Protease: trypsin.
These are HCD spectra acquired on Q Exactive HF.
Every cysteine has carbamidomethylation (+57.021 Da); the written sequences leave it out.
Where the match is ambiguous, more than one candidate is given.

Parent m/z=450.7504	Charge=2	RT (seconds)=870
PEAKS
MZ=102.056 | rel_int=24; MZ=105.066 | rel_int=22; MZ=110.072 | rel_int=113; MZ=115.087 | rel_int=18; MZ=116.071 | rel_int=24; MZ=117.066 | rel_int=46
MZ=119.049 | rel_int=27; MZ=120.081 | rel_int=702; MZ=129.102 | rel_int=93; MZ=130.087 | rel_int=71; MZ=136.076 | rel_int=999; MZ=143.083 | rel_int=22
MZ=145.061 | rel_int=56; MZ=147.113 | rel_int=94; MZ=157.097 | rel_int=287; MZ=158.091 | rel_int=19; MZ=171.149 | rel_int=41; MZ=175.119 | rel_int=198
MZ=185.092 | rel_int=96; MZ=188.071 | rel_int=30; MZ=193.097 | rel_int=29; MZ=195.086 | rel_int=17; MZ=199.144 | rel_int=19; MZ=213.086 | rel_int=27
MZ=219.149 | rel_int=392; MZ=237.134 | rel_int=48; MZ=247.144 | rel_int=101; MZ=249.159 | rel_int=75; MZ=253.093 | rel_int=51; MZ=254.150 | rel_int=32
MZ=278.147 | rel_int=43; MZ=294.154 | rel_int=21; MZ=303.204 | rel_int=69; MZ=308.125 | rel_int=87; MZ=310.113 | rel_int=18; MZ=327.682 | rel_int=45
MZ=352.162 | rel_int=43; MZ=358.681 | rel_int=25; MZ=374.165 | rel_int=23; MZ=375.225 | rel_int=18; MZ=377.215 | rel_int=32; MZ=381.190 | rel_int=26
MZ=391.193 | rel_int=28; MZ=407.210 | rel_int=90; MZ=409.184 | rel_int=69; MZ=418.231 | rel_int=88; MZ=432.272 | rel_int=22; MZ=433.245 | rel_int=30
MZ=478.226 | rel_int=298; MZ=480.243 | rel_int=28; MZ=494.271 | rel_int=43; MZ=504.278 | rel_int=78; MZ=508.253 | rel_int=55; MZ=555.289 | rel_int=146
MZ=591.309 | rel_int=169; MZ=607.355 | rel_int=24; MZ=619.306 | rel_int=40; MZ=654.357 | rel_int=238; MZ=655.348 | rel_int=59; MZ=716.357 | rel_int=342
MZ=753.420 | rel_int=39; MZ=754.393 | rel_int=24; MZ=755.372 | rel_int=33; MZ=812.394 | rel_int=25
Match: FVVHDGVK - 0.99
PTMs: none
Error: -0.3 ppm
Matched intensity: 39%
Neutral mass: 899.486 Da
Cleavage: one end was not made by the enzyme
Residues the ladder does not order: G6-V7
Fragment ions:
ion	m/z
imm. H	110.07
imm. F	120.08
y1-H2O	129.10
y1-NH3	130.09
y1	147.11
a2	219.15
b2	247.14
y5^2+	278.15
y3	303.20
int. HDG	310.11
y6^2+	327.68
int. VHD	352.16
y7^2+	377.22
int. VHDG	409.18
y4	418.23
y5	555.29
y6	654.36
y7	753.42
b7	754.39